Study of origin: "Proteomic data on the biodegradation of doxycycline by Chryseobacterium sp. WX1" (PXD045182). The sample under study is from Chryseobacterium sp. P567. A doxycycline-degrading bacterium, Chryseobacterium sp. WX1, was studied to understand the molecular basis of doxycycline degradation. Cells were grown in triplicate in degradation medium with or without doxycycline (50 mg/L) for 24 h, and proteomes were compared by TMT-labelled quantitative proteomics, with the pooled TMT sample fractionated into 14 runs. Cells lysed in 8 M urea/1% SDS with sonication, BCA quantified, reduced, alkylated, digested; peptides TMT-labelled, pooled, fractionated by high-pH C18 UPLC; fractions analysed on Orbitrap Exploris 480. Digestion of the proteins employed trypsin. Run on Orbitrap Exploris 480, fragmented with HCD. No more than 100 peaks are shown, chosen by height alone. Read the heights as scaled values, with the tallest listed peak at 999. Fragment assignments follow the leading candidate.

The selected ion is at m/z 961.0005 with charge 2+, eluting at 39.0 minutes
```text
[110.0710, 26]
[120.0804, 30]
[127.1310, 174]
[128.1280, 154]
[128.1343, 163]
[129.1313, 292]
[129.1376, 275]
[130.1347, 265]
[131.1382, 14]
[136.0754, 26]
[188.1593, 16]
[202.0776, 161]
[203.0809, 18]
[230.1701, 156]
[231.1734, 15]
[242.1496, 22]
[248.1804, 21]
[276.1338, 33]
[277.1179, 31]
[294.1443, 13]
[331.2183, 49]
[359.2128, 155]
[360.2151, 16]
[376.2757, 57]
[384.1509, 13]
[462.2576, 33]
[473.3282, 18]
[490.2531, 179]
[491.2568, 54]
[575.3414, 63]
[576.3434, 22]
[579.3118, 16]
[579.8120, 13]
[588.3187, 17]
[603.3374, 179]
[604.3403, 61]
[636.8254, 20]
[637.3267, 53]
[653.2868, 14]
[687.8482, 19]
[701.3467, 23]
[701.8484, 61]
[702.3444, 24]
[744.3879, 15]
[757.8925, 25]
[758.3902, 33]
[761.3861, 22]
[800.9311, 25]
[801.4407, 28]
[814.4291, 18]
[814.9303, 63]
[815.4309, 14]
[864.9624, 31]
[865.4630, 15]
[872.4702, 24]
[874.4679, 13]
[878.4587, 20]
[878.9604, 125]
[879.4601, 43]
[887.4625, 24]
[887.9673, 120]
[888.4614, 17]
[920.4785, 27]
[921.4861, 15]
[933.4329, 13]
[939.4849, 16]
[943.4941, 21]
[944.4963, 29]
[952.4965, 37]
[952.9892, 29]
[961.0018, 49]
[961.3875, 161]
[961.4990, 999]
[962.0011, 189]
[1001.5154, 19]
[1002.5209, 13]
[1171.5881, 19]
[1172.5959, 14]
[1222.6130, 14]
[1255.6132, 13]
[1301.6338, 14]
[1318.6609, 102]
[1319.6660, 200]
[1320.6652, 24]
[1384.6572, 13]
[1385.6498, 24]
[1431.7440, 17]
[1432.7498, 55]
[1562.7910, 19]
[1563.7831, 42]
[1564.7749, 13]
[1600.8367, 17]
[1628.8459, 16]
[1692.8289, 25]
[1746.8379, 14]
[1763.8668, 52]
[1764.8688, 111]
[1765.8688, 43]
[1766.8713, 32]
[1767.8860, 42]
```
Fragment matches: 129.13 -> tag reporter, 129.14 -> tag reporter, 130.13 -> tag reporter, 490.25 -> b2, 603.34 -> b3, 127.13 -> tag reporter, 128.13 -> tag reporter, 230.17 -> intact tag, 359.21 -> b1, 128.13 -> tag reporter, 1318.66 -> y11, 575.34 -> a3, 604.34 -> b3 isotope, 491.26 -> b2 isotope, 961.00 -> parent^2, 331.22 -> a1, 758.39 -> b11^2 isotope, 276.13 -> y2-H2O, 462.26 -> a2, 277.12 -> y2-NH3, 120.08 -> immonium F, 801.44 -> b5, 920.48 -> y7, 757.89 -> b11^2, 872.47 -> b6, 701.35 -> b10^2, 576.34 -> a3 isotope, 878.46 -> b13^2, 636.83 -> b9^2, 1001.52 -> b7, 1562.79 -> y13, 814.43 -> b12^2, 1431.74 -> y12, 360.22 -> b1 isotope, 579.31 -> b8^2, 921.49 -> y7 isotope, 231.17 -> intact tag isotope, 131.14 -> tag reporter, 1301.63 -> y11-NH3, 1002.52 -> b7 isotope, 579.81 -> b8^2 isotope, 294.14 -> y2, 1384.66 -> b10-NH3, 1255.61 -> b9-NH3
Ranking:
#1 (tmt)-EMLPTAERDEILQF [very strong]
Modifications: a TMT 6/10/11-plex tag on the N-terminus
Cleavages seen: 12 of 13
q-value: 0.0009
Observed mass: 1919.986 Da
Order not fixed by the main ion series: P4-T5